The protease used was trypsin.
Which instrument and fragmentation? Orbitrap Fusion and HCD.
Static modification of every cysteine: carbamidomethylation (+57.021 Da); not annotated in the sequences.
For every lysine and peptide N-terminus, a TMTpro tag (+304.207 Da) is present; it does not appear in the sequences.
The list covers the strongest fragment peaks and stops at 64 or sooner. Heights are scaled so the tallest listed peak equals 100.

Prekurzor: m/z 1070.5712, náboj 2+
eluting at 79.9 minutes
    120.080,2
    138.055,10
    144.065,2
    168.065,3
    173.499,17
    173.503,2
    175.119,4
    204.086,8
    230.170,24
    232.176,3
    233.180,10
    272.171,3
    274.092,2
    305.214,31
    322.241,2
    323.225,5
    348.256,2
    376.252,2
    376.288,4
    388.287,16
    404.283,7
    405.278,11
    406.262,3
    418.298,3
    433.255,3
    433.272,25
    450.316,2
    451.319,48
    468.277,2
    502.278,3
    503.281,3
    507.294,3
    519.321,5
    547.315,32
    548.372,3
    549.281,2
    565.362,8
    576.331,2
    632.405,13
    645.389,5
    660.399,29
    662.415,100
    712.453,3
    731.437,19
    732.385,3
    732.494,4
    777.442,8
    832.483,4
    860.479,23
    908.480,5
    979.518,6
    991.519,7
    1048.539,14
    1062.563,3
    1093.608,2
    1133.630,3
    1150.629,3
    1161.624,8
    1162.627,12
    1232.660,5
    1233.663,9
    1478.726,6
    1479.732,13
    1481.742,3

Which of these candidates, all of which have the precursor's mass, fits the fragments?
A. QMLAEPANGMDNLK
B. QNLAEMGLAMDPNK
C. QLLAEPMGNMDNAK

QNLAEMGLAMDPNK, listed as B.

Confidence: 99%
Explained peaks:
tag ion: 305.214
a1+: 405.278
b1+: 433.272
y1+: 451.319
a2+: 519.321
b2+: 547.315
y2+: 565.362
a3+: 632.405
y3-NH3+: 645.389
b3+: 660.399
y3+: 662.415
b4+: 731.437
y4+: 777.442
a5+: 832.483
b5+: 860.479
y5+: 908.480
y6+: 979.518
b6+: 991.519
b7+: 1048.539
a8+: 1133.630
b8+: 1161.624
b9+: 1232.660
b11+: 1478.726